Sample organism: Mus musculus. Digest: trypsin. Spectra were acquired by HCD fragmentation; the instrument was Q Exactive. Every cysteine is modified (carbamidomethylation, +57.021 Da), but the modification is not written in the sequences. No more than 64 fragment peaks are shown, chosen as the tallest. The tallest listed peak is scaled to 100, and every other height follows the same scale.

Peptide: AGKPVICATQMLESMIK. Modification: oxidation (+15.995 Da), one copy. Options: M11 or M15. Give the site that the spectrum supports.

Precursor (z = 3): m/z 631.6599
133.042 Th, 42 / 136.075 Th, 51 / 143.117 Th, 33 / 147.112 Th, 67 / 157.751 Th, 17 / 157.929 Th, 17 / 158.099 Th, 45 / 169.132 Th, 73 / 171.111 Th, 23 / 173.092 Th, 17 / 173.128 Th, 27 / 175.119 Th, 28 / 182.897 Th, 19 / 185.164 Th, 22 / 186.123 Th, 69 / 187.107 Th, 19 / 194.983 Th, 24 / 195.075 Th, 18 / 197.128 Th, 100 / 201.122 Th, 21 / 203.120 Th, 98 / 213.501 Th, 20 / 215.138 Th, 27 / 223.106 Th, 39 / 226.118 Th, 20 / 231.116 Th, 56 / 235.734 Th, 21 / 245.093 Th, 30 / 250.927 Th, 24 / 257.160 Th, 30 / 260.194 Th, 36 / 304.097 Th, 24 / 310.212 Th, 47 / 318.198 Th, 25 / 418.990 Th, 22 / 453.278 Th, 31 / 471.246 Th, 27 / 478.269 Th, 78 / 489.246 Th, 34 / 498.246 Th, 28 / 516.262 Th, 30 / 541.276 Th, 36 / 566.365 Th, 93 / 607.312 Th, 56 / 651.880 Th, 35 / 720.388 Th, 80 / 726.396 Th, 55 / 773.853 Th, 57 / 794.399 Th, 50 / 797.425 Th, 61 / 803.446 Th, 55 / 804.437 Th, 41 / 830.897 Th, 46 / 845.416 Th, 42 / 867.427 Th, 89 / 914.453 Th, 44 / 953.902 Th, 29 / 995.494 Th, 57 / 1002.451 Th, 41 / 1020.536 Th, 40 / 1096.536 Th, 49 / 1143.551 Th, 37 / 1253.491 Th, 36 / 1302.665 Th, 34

The location is M11: AGKPVICATQM[Oxidation]LESMIK. ion(s): y4 at 478.269, y5 at 607.312 and y6 at 720.388 | fits: M11 | does not fit: M15.

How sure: 0.99
Fragment assignments:
m/z 147.112: y1
m/z 260.194: y2
m/z 478.269: y4
m/z 607.312: y5
m/z 720.388: y6
m/z 867.427: y7
m/z 995.494: y8
m/z 498.246: y8^2
m/z 1096.536: y9
m/z 257.160: b3
m/z 453.278: b5
m/z 566.365: b6
m/z 726.396: b7
m/z 797.425: b8
m/z 489.246: y8-H2O^2
m/z 310.212: int PVI
m/z 541.276: int PVICA
m/z 133.042: imm. C(cam)